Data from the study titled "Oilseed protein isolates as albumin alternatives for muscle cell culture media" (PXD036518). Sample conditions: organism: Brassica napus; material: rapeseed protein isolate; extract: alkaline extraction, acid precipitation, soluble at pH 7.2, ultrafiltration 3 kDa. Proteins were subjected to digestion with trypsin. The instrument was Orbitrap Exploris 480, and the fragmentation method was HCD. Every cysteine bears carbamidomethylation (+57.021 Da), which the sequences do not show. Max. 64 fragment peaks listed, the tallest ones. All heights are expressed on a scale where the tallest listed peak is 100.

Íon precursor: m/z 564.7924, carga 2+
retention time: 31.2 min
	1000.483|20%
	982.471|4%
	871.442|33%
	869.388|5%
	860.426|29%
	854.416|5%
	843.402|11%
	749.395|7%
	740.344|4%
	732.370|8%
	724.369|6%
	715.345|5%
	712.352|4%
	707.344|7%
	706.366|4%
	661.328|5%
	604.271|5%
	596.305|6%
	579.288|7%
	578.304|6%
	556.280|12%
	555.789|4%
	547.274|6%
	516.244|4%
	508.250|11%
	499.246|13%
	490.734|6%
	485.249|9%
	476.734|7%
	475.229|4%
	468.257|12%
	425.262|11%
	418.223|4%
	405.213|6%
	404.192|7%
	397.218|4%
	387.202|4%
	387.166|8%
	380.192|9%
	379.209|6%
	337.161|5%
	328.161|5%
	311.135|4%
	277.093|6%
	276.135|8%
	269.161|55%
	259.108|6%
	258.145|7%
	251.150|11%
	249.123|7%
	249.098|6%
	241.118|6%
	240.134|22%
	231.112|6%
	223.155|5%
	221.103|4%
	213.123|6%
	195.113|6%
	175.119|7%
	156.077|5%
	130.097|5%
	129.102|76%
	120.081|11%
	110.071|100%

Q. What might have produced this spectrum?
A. KEFQQAQHL, probability 0.99

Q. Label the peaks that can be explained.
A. 269.161 -> y2 | 397.218 -> y3 | 468.257 -> y4 | 724.369 -> y6 | 871.442 -> y7 | 1000.483 -> y8 | 258.145 -> b2 | 405.213 -> b3 | 661.328 -> b5 | 732.370 -> b6 | 860.426 -> b7 | 499.246 -> b8^2+ | 251.150 -> y2-H2O | 379.209 -> y3-H2O | 380.192 -> y3-NH3 | 579.288 -> y5-NH3 | 707.344 -> y6-NH3 | 854.416 -> y7-NH3 | 982.471 -> y8-H2O | 240.134 -> b2-H2O | 241.118 -> b2-NH3 | 387.202 -> b3-H2O | 516.244 -> b4-NH3 | 715.345 -> b6-NH3 | 843.402 -> b7-NH3 | 490.734 -> b8-NH3^2+ | 555.789 -> precursor-H2O^2+ | 556.280 -> precursor-NH3^2+ | 276.135 -> int(FQ) | 328.161 -> int(QQA) | 337.161 -> int(AQH) | 404.192 -> int(FQQ) | 475.229 -> int(FQQA) | 110.071 -> imm H | 120.081 -> imm F

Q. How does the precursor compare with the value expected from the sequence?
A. The error is -1.9 ppm relative to the theoretical m/z of 564.7935.

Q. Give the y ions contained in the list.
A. y2, y3, y4, y6, y7 and y8.

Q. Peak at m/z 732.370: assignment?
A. m/z 732.370 corresponds to b6, i.e. the first 6 residues (KEFQQA), charge 1+.

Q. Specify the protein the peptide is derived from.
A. Napin-1 (P01091, Brassica napus), residues 5 to 13 (not unique: other genes encoding it, 26).